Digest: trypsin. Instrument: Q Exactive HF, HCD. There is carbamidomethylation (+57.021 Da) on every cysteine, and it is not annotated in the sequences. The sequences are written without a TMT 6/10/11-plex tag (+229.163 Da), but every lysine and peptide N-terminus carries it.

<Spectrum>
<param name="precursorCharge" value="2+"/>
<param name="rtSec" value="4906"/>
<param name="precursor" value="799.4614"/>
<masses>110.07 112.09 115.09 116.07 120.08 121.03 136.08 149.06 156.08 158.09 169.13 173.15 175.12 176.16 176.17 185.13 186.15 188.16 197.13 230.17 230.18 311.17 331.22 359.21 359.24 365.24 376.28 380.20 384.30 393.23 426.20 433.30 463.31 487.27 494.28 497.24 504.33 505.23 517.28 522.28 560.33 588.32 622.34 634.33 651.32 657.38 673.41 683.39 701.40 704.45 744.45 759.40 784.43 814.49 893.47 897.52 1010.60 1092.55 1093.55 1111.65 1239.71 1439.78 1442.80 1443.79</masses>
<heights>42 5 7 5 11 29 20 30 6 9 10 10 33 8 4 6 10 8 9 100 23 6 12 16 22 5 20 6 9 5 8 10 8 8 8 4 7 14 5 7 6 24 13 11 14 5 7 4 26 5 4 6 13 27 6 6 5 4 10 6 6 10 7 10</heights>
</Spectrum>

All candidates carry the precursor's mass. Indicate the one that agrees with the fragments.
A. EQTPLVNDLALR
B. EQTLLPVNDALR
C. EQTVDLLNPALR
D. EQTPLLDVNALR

The answer is B, EQTLLPVNDALR. The counts of b and y ions that match are 10 for A, 12 for B, 8 for C and 8 for D.

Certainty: 99%
Interpreted peaks: 112.09 [R-NH3 immonium], 158.09 [y_1-NH3], 175.12 [y_1], 230.17 [cleaved tag], 311.17 [int(PVN)], 331.22 [a_1], 359.21 [b_1], 359.24 [y_3], 426.20 [int(PVND)], 487.27 [b_2], 497.24 [int(PVNDA)], 560.33 [a_3], 588.32 [b_3], 673.41 [a_4], 683.39 [b_4-H2O], 701.40 [b_4], 784.43 [y_7], 814.49 [b_5], 897.52 [y_8], 1010.60 [b_7], 1111.65 [y_10], 1239.71 [y_11]